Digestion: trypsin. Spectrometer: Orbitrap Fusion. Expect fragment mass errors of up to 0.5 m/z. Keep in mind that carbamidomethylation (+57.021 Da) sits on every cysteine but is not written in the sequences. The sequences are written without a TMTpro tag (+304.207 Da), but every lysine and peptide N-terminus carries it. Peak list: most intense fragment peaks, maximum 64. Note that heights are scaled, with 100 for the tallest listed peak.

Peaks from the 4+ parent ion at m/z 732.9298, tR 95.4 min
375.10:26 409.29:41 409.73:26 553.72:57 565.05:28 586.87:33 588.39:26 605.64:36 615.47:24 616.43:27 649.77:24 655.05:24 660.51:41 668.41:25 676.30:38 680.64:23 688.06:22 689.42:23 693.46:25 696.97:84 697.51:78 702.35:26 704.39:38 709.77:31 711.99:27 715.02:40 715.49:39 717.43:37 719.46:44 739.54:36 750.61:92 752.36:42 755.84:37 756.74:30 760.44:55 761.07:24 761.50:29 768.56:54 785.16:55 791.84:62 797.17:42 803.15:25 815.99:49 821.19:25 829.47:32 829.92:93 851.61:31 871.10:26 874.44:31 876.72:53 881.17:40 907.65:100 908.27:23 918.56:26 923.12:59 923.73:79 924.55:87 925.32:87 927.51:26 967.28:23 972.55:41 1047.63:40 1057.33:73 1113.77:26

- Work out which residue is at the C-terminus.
  Arginine, i.e. R.

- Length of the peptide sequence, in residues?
  Its length is 21 residues.

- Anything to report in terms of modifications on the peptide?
  No reportable modification.

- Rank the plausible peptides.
  EILTLLQGVHQGAGFQDIPKR
Confidence: firm
Other possibilities: n/a

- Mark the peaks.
  605.64 (y14^3+); 660.51 (b3); 668.41 (y9^2+); 688.06 (y10-H2O^2+); 696.97 (y10^2+); 704.39 (y3); 761.07 (y11^2+); 829.92 (y12^2+); 874.44 (b5); 907.65 (y14^2+)

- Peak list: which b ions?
  b3 and b5.

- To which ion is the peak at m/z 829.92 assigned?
  m/z 829.92 is y12^2+: the last 12 residues (HQGAGFQDIPKR), charge 2+.

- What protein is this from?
  Translin (TSN, A0A1D5Q6F0), residues 37 to 57.

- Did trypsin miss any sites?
  No cut occurred after K20, so the count is 1.